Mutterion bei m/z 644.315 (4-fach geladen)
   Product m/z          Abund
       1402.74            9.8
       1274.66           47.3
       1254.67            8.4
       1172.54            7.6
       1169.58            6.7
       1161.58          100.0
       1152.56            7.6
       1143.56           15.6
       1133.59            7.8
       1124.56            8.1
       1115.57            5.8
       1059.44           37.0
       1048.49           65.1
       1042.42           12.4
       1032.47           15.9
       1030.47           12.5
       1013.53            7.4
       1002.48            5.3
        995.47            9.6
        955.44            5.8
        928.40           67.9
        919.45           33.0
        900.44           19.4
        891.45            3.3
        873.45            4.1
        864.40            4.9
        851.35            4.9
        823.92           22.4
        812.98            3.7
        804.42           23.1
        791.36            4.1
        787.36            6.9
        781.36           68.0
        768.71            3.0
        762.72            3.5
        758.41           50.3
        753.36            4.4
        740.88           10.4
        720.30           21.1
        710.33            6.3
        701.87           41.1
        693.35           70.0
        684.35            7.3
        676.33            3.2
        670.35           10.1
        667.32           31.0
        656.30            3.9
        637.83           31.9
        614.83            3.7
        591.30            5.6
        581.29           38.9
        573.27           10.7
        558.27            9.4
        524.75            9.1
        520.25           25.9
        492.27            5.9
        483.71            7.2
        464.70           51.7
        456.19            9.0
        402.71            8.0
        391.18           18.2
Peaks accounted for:
ion	m/z
y5	591.30
y7 +GR	804.42
y7^2	402.71
y8 +D	919.45
y9 +E	1048.49
y9^2	524.75
y10 +L	1161.58
y10^2	581.29
y11 +I	1274.66
y11^2	637.83
y12 +Q	1402.74
y12^2	701.87
y13^2 +L	758.41
y14^2 +M	823.92
b5	520.25
b6 +F	667.32
b7 +N	781.36
b8 +M[+15.9949]	928.40
b8^2	464.70
b9 +M	1059.44
b10 +L	1172.54
y9-H2O	1030.47
y10-H2O	1143.56
y12-NH3^2	693.35
b8-CH4SO	864.40
b8-NH3^2	456.19
b9-NH3	1042.42
int PDVFN	573.27
int PDVFNM[+15.9949]	720.30
Suggested sequence: AHPDVFNM[+15.9949]MLQILEDGRLTDS[+27.9949]K, uncertain; AHPDVFNM[+15.9949]MLQILEDGRLT[+27.9949]DSK, outside chance
The peaks do not settle the modification site.
Observed mass: 2573.231 Da

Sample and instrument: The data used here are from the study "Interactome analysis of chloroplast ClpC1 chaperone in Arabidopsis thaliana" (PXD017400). The analysed material came from Arabidopsis thaliana. Conditions of this sample: material: rosette leaf, StrepTactin affinity eluate. Cleavage enzyme: trypsin. The peptides were measured on Q Exactive.